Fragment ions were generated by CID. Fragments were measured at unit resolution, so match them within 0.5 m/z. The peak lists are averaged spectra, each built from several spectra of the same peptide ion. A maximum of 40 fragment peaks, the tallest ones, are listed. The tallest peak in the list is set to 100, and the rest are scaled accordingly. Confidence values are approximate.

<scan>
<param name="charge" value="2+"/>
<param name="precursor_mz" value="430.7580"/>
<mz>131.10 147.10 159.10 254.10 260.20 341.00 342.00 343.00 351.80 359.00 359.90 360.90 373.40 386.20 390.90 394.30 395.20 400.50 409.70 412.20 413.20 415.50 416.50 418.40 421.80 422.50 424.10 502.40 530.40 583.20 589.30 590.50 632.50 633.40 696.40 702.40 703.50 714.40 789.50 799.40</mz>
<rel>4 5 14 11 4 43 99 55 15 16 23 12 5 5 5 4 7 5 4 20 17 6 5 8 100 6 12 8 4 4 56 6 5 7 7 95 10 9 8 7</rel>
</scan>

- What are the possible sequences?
  ASLSELLK (0.99)

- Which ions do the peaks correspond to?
  a2 at 131.10, y1 at 147.10, b2 at 159.10, b3-H2O at 254.10, y2 at 260.20, y6++ at 351.80, y3 at 373.40, y7++ at 395.20, prec-H2O++ at 421.80, y4 at 502.40, y5 at 589.30, b7-H2O at 696.40, y6 at 702.40, y6 M+1 at 703.50, b7 at 714.40, y7 at 789.50

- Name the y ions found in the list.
  y1, y2, y3, y4, y5, y6 and y7.

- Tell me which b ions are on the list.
  b2 and b7.